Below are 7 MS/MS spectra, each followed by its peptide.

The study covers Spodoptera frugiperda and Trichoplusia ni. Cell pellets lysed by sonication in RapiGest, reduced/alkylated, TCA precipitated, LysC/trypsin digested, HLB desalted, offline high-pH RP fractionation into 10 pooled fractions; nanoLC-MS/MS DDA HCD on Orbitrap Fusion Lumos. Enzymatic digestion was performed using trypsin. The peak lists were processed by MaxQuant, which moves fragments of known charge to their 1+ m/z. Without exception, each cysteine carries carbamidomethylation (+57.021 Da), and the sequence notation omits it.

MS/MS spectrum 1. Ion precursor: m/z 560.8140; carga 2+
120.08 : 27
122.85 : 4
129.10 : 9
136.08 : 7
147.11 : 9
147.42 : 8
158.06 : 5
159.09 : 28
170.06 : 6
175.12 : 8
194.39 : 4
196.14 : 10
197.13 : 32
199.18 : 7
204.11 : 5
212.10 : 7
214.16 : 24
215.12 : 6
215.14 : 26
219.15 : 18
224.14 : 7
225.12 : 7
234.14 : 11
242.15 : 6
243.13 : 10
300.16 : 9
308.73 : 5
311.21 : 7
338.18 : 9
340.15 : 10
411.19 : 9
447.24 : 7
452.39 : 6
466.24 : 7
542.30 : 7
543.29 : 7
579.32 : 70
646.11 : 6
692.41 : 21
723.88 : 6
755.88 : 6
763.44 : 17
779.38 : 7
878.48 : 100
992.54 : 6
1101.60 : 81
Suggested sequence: QLDALLQYR with an M+1 precursor
P(correct): 99%
Annotated peaks:
120.08 : 27 none
122.85 : 4 none
129.10 : 9 none
136.08 : 7 immonium Y
147.11 : 9 none
147.42 : 8 none
158.06 : 5 none
159.09 : 28 none
170.06 : 6 none
175.12 : 8 y1
194.39 : 4 none
196.14 : 10 none
197.13 : 32 none
199.18 : 7 none
204.11 : 5 none
212.10 : 7 none
214.16 : 24 a2
215.12 : 6 none
215.14 : 26 none
219.15 : 18 none
224.14 : 7 b2-H2O
225.12 : 7 b2-NH3
234.14 : 11 none
242.15 : 6 b2
243.13 : 10 none
300.16 : 9 int LDA
308.73 : 5 none
311.21 : 7 none
338.18 : 9 y2
340.15 : 10 b3-NH3
411.19 : 9 b4-NH3
447.24 : 7 none
452.39 : 6 none
466.24 : 7 y3
542.30 : 7 none
543.29 : 7 none
579.32 : 70 y4
646.11 : 6 none
692.41 : 21 y5
723.88 : 6 none
755.88 : 6 none
763.44 : 17 y6
779.38 : 7 none
878.48 : 100 y7
992.54 : 6 none
1101.60 : 81 none

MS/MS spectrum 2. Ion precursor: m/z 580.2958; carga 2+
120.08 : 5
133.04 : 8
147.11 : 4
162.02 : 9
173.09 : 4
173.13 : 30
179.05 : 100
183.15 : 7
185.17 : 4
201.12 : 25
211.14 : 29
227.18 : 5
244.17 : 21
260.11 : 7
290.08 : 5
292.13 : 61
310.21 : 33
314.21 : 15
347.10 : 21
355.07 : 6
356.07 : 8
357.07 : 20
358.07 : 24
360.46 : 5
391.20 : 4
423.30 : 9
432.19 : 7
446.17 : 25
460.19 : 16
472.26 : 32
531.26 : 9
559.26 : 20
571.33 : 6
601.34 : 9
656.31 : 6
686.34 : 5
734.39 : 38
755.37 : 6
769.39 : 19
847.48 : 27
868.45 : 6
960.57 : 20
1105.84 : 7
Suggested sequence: VCEGIPIVLC
P(correct): 99%
Annotated peaks:
120.08 : 5 none
133.04 : 8 immonium C(cam)
147.11 : 4 none
162.02 : 9 none
173.09 : 4 none
173.13 : 30 none
179.05 : 100 y1
183.15 : 7 none
185.17 : 4 none
201.12 : 25 none
211.14 : 29 none
227.18 : 5 none
244.17 : 21 none
260.11 : 7 b2
290.08 : 5 none
292.13 : 61 y2
310.21 : 33 int PIV
314.21 : 15 none
347.10 : 21 int CEG
355.07 : 6 none
356.07 : 8 none
357.07 : 20 none
358.07 : 24 none
360.46 : 5 none
391.20 : 4 y3
423.30 : 9 int IPIV
432.19 : 7 none
446.17 : 25 b4
460.19 : 16 int CEGI
472.26 : 32 none
531.26 : 9 a5
559.26 : 20 b5
571.33 : 6 none
601.34 : 9 y5
656.31 : 6 b6
686.34 : 5 none
734.39 : 38 none
755.37 : 6 none
769.39 : 19 b7
847.48 : 27 none
868.45 : 6 none
960.57 : 20 none
1105.84 : 7 none

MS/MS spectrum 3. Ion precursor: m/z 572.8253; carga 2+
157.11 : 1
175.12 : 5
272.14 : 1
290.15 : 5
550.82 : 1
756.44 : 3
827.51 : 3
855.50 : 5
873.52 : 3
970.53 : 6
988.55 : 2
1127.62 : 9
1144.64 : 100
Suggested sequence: RQVGTTLVN[Deamidated]R
P(correct): 90%
Annotated peaks:
157.11 : 1 y1-H2O
175.12 : 5 y1
272.14 : 1 y2-H2O
290.15 : 5 y2
550.82 : 1 none
756.44 : 3 b7
827.51 : 3 a8
855.50 : 5 b8
873.52 : 3 none
970.53 : 6 b9
988.55 : 2 y9
1127.62 : 9 none
1144.64 : 100 parent

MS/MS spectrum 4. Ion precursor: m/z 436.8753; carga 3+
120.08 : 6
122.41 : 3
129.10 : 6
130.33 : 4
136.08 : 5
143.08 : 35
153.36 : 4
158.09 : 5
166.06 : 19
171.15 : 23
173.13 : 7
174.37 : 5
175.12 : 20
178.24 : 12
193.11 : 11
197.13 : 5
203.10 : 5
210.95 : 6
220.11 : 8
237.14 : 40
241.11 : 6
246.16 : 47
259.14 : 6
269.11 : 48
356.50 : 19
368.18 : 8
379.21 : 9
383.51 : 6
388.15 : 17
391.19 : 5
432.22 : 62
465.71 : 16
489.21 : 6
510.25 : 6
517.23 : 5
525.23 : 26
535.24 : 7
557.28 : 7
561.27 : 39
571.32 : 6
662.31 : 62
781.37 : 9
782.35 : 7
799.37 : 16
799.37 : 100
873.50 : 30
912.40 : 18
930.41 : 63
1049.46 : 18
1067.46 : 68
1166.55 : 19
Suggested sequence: [Carbamyl]-VVHMHTEGEAR
P(correct): 85%
Annotated peaks:
120.08 : 6 none
122.41 : 3 none
129.10 : 6 none
130.33 : 4 none
136.08 : 5 none
143.08 : 35 b1
153.36 : 4 none
158.09 : 5 y1-NH3
166.06 : 19 none
171.15 : 23 none
173.13 : 7 none
174.37 : 5 none
175.12 : 20 y1
178.24 : 12 none
193.11 : 11 none
197.13 : 5 none
203.10 : 5 none
210.95 : 6 none
220.11 : 8 none
237.14 : 40 int VH
241.11 : 6 int HM-CO
246.16 : 47 y2
259.14 : 6 none
269.11 : 48 int HM
356.50 : 19 y9+++
368.18 : 8 int VHM
379.21 : 9 b3
383.51 : 6 none
388.15 : 17 none
391.19 : 5 y7-H2O++
432.22 : 62 y4
465.71 : 16 y8++
489.21 : 6 none
510.25 : 6 b4
517.23 : 5 none
525.23 : 26 y9-H2O++
535.24 : 7 none
557.28 : 7 none
561.27 : 39 y5
571.32 : 6 none
662.31 : 62 y6
781.37 : 9 y7-H2O
782.35 : 7 y7-NH3
799.37 : 16 y7
799.37 : 100 none
873.50 : 30 none
912.40 : 18 y8-H2O
930.41 : 63 y8
1049.46 : 18 y9-H2O
1067.46 : 68 y9
1166.55 : 19 y10

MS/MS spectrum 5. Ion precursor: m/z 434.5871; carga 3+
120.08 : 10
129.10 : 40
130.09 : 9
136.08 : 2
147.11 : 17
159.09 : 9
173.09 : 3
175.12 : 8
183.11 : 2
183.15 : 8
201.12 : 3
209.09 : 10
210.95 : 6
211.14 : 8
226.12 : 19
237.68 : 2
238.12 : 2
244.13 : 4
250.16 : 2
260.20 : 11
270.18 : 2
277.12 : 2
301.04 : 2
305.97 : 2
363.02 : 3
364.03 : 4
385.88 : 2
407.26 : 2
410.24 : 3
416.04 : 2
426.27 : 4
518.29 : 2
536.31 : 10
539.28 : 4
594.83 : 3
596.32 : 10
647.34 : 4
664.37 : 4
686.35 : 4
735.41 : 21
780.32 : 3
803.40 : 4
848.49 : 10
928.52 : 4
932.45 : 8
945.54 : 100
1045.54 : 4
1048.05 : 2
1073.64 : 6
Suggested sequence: IDKPLAQEFLK
P(correct): 99%
Annotated peaks:
120.08 : 10 immonium F
129.10 : 40 y1-H2O
130.09 : 9 y1-NH3
136.08 : 2 none
147.11 : 17 y1
159.09 : 9 none
173.09 : 3 none
175.12 : 8 none
183.11 : 2 none
183.15 : 8 int PL-CO
201.12 : 3 a2
209.09 : 10 none
210.95 : 6 none
211.14 : 8 int PL
226.12 : 19 none
237.68 : 2 none
238.12 : 2 none
244.13 : 4 int DK
250.16 : 2 none
260.20 : 11 y2
270.18 : 2 none
277.12 : 2 int EF
301.04 : 2 none
305.97 : 2 none
363.02 : 3 none
364.03 : 4 none
385.88 : 2 none
407.26 : 2 y3
410.24 : 3 int PLAQ
416.04 : 2 none
426.27 : 4 none
518.29 : 2 y4-H2O
536.31 : 10 y4
539.28 : 4 int PLAQE
594.83 : 3 y10++
596.32 : 10 none
647.34 : 4 y5-NH3
664.37 : 4 y5
686.35 : 4 int PLAQEF
735.41 : 21 y6
780.32 : 3 none
803.40 : 4 none
848.49 : 10 y7
928.52 : 4 y8-NH3
932.45 : 8 none
945.54 : 100 y8
1045.54 : 4 none
1048.05 : 2 none
1073.64 : 6 y9

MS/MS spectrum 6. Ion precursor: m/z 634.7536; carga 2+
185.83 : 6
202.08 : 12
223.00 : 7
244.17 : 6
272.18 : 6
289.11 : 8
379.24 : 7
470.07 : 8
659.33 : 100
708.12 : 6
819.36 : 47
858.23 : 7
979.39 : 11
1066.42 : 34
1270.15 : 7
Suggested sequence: SNSCCPLCNR with an M+1 precursor
P(correct): 90%
Annotated peaks:
185.83 : 6 none
202.08 : 12 b2
223.00 : 7 none
244.17 : 6 none
272.18 : 6 none
289.11 : 8 b3
379.24 : 7 none
470.07 : 8 none
659.33 : 100 y5
708.12 : 6 none
819.36 : 47 y6
858.23 : 7 none
979.39 : 11 y7
1066.42 : 34 y8
1270.15 : 7 none

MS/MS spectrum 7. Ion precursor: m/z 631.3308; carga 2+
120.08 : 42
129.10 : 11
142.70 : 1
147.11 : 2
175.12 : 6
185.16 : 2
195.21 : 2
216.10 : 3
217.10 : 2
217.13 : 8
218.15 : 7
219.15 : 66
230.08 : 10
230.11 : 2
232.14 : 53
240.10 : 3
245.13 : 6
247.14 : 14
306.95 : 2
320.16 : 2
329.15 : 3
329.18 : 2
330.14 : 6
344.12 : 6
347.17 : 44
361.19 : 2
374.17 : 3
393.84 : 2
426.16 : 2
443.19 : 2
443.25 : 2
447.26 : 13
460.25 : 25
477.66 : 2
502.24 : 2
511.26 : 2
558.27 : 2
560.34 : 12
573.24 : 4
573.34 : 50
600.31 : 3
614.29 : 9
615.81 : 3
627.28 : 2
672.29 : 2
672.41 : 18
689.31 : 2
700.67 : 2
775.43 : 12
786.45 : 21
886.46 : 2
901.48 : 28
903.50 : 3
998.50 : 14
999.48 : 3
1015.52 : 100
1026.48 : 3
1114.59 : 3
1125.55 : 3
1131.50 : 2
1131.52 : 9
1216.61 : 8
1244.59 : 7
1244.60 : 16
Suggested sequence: FVNDNVLIN[Deamidated]GR
P(correct): 99%
Annotated peaks:
120.08 : 42 immonium F
129.10 : 11 none
142.70 : 1 none
147.11 : 2 none
175.12 : 6 y1
185.16 : 2 none
195.21 : 2 none
216.10 : 3 none
217.10 : 2 none
217.13 : 8 none
218.15 : 7 none
219.15 : 66 a2
230.08 : 10 int ND
230.11 : 2 none
232.14 : 53 y2
240.10 : 3 none
245.13 : 6 none
247.14 : 14 b2
306.95 : 2 none
320.16 : 2 none
329.15 : 3 int VND
329.18 : 2 none
330.14 : 6 y3-NH3
344.12 : 6 int NDN
347.17 : 44 y3
361.19 : 2 b3
374.17 : 3 none
393.84 : 2 none
426.16 : 2 none
443.19 : 2 none
443.25 : 2 none
447.26 : 13 none
460.25 : 25 y4
477.66 : 2 none
502.24 : 2 none
511.26 : 2 none
558.27 : 2 none
560.34 : 12 none
573.24 : 4 b5-NH3
573.34 : 50 y5
600.31 : 3 none
614.29 : 9 none
615.81 : 3 none
627.28 : 2 none
672.29 : 2 b6-NH3
672.41 : 18 y6
689.31 : 2 none
700.67 : 2 none
775.43 : 12 none
786.45 : 21 y7
886.46 : 2 none
901.48 : 28 y8
903.50 : 3 none
998.50 : 14 y9-NH3
999.48 : 3 none
1015.52 : 100 y9
1026.48 : 3 none
1114.59 : 3 y10
1125.55 : 3 none
1131.50 : 2 none
1131.52 : 9 none
1216.61 : 8 none
1244.59 : 7 none
1244.60 : 16 none